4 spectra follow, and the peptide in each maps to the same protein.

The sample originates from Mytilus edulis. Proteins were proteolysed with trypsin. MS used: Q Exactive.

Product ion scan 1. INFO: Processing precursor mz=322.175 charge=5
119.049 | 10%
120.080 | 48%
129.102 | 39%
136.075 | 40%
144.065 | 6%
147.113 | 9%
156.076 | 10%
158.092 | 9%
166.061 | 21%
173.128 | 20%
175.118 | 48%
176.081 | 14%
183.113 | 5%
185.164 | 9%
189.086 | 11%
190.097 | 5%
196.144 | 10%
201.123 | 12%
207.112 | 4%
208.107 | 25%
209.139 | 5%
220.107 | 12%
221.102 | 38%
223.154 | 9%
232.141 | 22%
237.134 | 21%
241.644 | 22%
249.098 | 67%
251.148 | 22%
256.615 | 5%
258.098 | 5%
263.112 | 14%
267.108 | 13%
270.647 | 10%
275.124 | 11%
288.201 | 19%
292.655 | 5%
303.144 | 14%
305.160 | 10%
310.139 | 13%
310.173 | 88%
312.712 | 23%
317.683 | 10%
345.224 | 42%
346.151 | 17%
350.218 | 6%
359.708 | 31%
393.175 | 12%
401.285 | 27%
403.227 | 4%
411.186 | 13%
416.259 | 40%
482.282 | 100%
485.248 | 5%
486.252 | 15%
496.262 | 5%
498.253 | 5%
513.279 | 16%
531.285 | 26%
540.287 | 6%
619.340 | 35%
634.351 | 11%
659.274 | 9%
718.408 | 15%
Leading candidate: EHPPDTVIVHHLGR
Estimated probability: 0.99
Fragment ions: 175.118 y1, 232.141 y2, 345.224 y3, 482.282 y4, 241.644 y4^2, 619.340 y5, 310.173 y5^2, 718.408 y6, 359.708 y6^2, 267.108 b2, 158.092 y1-NH3, 249.098 b2-H2O, 346.151 b3-H2O, 659.274 b6-H2O, 173.128 int. TV-CO, 183.113 int. TV-H2O, 201.123 int. TV, 209.139 int. VH-CO, 223.154 int. HL-CO, 237.134 int. VH, 251.148 int. HL, 275.124 int. HH, 310.139 int. PPD, 350.218 int. IVH, 411.186 int. PPDT

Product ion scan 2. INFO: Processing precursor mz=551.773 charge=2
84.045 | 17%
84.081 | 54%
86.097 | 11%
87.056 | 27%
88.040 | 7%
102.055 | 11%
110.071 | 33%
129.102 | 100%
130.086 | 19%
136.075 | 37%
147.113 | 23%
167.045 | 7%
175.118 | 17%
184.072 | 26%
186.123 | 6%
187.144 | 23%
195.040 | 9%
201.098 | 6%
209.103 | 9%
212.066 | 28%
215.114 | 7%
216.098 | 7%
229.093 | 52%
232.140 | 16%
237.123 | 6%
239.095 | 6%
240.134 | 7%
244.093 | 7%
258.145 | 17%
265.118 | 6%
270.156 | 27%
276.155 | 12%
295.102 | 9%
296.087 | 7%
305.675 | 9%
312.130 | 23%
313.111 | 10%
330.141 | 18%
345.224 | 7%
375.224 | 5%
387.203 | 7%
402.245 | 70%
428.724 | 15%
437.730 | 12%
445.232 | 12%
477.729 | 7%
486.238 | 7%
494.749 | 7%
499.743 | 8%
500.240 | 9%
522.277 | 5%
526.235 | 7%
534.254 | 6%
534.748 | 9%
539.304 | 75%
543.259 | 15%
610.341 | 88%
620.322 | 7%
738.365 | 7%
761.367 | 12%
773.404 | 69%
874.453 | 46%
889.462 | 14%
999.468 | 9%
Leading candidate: NNTYAHGIGR
Estimated probability: 0.99
Fragment ions: 175.118 y1, 232.140 y2, 345.224 y3, 402.245 y4, 539.304 y5, 270.156 y5^2, 610.341 y6, 305.675 y6^2, 773.404 y7, 387.203 y7^2, 874.453 y8, 437.730 y8^2, 494.749 y9^2, 229.093 b2, 330.141 b3, 215.114 y2-NH3, 522.277 y5-NH3, 428.724 y8-H2O^2, 486.238 y9-NH3^2, 212.066 b2-NH3, 312.130 b3-H2O, 313.111 b3-NH3, 87.056 a1, 201.098 a2, 543.259 p-NH3^2, 209.103 int. AH, 216.098 int. NT, 237.123 int. TY-CO, 265.118 int. TY, 86.097 Imm-L/I, 110.071 Imm-H, 136.075 Imm-Y

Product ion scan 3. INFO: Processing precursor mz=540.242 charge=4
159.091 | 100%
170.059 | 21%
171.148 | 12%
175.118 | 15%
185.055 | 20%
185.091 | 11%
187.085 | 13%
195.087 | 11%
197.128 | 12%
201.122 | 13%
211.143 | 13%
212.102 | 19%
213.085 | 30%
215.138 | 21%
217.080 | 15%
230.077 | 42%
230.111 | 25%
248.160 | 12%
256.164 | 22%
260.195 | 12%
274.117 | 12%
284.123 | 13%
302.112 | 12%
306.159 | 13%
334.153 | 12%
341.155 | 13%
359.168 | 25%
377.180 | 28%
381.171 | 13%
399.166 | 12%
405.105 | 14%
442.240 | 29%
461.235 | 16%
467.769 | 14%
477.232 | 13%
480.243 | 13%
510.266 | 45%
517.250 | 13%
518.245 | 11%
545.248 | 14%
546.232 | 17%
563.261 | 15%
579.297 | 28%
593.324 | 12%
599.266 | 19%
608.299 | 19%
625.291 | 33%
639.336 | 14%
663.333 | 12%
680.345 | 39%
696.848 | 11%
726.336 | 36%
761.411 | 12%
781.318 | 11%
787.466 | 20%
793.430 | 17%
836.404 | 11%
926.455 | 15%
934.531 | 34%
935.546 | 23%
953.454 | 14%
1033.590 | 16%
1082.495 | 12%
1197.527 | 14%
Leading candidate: QTFWPDWDEC[+57.0215]ITHGHTK
Estimated probability: 0.99
Fragment ions: 248.160 y2, 442.240 y4, 579.297 y5, 680.345 y6, 793.430 y7, 953.454 y8, 477.232 y8^2, 1082.495 y9, 1197.527 y10, 599.266 y10^2, 230.111 b2, 377.180 b3, 563.261 b4, 212.102 b2-H2O, 213.085 b2-NH3, 359.168 b3-H2O, 545.248 b4-H2O, 546.232 b4-NH3, 399.166 int. WPD, 405.105 int. DEC[+57.0215], 159.091 Imm-W

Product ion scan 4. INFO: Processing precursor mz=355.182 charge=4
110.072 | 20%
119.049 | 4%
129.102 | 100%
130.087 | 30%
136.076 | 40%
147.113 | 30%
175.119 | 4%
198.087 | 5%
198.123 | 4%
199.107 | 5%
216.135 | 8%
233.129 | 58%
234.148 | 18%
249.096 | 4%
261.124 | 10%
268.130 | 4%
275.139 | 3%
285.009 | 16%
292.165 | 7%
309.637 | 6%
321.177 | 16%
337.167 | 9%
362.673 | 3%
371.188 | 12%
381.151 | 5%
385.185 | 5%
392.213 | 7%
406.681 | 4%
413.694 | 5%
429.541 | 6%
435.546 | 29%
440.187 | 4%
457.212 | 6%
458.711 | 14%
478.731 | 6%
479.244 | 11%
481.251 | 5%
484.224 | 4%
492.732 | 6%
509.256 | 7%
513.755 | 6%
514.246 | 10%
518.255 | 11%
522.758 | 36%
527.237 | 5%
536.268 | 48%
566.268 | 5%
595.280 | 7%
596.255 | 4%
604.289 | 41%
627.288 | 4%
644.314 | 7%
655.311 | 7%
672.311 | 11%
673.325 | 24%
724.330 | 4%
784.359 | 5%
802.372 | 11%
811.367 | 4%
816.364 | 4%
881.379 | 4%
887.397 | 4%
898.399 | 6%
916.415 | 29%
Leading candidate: IPYKNEHGSASSK
Estimated probability: 0.99
Fragment ions: 147.113 y1, 234.148 y2, 321.177 y3, 392.213 y4, 479.244 y5, 536.268 y6, 673.325 y7, 337.167 y7^2, 802.372 y8, 268.130 y8^3, 916.415 y9, 458.711 y9^2, 522.758 y10^2, 604.289 y11^2, 435.546 y12^3, 513.755 b9^2, 129.102 y1-H2O, 130.087 y1-NH3, 216.135 y2-H2O, 518.255 y6-H2O, 655.311 y7-H2O, 784.359 y8-H2O, 898.399 y9-H2O, 514.246 y10-NH3^2, 595.280 y11-H2O^2, 233.129 int. PY-CO, 261.124 int. PY, 292.165 int. YK, 381.151 int. NEH, 110.072 Imm-H, 136.076 Imm-Y

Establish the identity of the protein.
Failed axon connections homolog (MEDL_21447, A0A8S3RQK6).

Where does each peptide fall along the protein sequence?
EHPPDTVIVHHLGR (38-51), IPYKNEHGSASSK (74-86), NNTYAHGIGR (177-186), QTFWPDWDECITHGHTK (260-276).

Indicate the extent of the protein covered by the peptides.
Coverage: 54 of 280 residues, 19%.